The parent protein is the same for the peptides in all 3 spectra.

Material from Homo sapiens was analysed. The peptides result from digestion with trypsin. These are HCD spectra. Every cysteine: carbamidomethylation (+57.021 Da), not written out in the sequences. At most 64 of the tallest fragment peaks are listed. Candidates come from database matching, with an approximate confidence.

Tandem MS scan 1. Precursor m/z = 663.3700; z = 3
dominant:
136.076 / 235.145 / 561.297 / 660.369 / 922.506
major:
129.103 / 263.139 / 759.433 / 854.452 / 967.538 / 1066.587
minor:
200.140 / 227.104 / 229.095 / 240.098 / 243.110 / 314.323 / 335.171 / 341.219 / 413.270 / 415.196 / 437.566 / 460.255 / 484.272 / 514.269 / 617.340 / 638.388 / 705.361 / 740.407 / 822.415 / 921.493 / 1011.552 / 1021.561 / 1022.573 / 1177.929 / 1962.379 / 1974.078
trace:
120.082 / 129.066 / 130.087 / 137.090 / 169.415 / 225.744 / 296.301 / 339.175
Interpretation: KQQQLNNLVYVVTNQAK (0.99)
Identified fragments: 660.37 = y6, 922.51 = y8, 561.30 = y5, 136.08 = immonium Y, 235.15 = int. VY-CO, 129.10 = y1-H2O, 759.43 = y7, 967.54 = b8, 854.45 = b7, 263.14 = int. VY, 1066.59 = b9, 460.26 = y4, 484.27 = b8++, 1022.57 = y9 isotope, 1021.56 = y9, 243.11 = int. NQ, 200.14 = y2-H2O, 921.49 = b16++, 740.41 = b6, 415.20 = int. TNQA, 229.10 = int. NN, 130.09 = y1-NH3

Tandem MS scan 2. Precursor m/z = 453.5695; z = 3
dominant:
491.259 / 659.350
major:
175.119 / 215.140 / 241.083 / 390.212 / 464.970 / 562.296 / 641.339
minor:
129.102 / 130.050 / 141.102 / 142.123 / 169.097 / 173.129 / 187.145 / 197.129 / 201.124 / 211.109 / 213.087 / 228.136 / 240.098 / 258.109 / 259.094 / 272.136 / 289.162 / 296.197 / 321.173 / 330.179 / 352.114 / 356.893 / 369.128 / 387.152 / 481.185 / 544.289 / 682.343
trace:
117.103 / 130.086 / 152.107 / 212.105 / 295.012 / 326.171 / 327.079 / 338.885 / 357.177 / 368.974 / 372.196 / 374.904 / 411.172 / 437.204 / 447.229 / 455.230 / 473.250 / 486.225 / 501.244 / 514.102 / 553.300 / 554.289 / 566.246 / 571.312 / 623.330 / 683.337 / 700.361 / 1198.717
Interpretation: LTVQEEPATTNR (0.99)
Identified fragments: 491.26 = y4, 659.35 = y6, 562.30 = y5, 641.34 = y6-H2O, 241.08 = int. EE-H2O, 390.21 = y3, 175.12 = y1, 215.14 = b2, 187.15 = a2, 197.13 = b2-H2O, 228.14 = int. VQ, 258.11 = int. QE, 544.29 = y5-H2O, 141.10 = int. PA-CO, 296.20 = b3-H2O, 173.13 = int. TV-CO, 330.18 = y6++, 169.10 = int. PA, 289.16 = y2, 387.15 = int. QEE, 272.14 = y2-NH3, 682.34 = b6-H2O, 321.17 = y6-H2O++, 240.10 = int. QE-H2O, 259.09 = int. EE, 201.12 = int. TV, 571.31 = b5, 553.30 = b5-H2O, 357.18 = int. VQE, 554.29 = b5-NH3, 486.23 = int. VQEE, 700.36 = b6, 372.20 = y3-H2O, 473.25 = y4-H2O

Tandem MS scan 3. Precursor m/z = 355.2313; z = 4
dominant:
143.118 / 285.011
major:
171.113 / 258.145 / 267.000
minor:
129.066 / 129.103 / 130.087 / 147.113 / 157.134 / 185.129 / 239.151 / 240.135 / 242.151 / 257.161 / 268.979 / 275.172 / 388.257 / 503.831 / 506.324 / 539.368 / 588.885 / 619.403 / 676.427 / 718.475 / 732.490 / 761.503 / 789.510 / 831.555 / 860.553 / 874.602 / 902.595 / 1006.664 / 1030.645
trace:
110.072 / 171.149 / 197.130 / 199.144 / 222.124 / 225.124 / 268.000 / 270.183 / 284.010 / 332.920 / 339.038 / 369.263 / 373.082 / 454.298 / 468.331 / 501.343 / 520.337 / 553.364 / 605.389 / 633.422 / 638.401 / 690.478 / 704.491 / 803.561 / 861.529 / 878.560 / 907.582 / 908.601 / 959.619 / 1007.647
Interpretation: AGLAVVLRHIIQK (0.99)
Identified fragments: 258.15 = y2-NH3, 242.15 = b3, 129.10 = y1-H2O, 257.16 = y2-H2O, 275.17 = y2, 129.07 = b2, 388.26 = y3, 147.11 = y1, 130.09 = y1-NH3, 588.89 = y10++, 503.83 = y8++, 1006.66 = y8, 506.32 = int. VLRH, 553.36 = y9++, 907.58 = y7, 501.34 = y4, 270.18 = int. AVV, 520.34 = int. LRHI, 369.26 = int. VLR, 638.40 = y5, 454.30 = y7++, 110.07 = immonium H, 468.33 = int. VVLR

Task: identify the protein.
Glutathione S-transferase C-terminal domain-containing protein (GSTCD, Q8NEC7).

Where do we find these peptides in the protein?
AGLAVVLRHIIQK (103-115), LTVQEEPATTNR (246-257), KQQQLNNLVYVVTNQAK (424-440).

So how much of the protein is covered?
Out of 633 residues, 42; that is 7%.